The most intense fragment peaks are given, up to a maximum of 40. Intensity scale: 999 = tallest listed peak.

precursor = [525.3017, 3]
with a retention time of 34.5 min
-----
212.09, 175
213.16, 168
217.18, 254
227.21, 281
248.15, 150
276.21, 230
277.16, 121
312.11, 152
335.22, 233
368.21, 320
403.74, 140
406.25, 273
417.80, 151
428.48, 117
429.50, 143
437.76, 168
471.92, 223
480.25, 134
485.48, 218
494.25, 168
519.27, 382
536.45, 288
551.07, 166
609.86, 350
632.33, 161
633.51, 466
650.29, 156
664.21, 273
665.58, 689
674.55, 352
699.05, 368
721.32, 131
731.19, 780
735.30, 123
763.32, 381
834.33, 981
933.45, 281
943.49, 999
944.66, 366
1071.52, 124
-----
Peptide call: ILEM[+15.9949]KPDVILASTK, confident, 99%
Modified residues: oxidation on M4
Monoisotopic mass: 1572.8797 Da
Precursor mass error: +2.3 ppm
Cleavages seen: 10 of 13
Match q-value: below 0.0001
Protein: Iron-uptake system-binding protein (feuA, P40409)
Observed mass: 1572.883 Da
Fragment annotation:
227.21 → b2
248.15 → y2
335.22 → y3
406.25 → y4
471.92 → b8^2
519.27 → y5
536.45 → y10^2
609.86 → y11^2
632.33 → y6
664.21 → b12^2
674.55 → y12^2
731.19 → y13^2
943.49 → y9
944.66 → y9 M+1
1071.52 → y10

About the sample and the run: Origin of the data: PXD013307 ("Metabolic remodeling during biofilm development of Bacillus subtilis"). The sample was obtained from Bacillus subtilis subsp. subtilis NCIB 3610 = ATCC 6051 = DSM 10. Experimental condition: strain: NCIB 3610; material: pellicle biofilm cells; time: 28 h. Digested with trypsin. The spectra were recorded with HCD fragmentation. Fragments were measured at unit resolution, so match them within 0.5 m/z.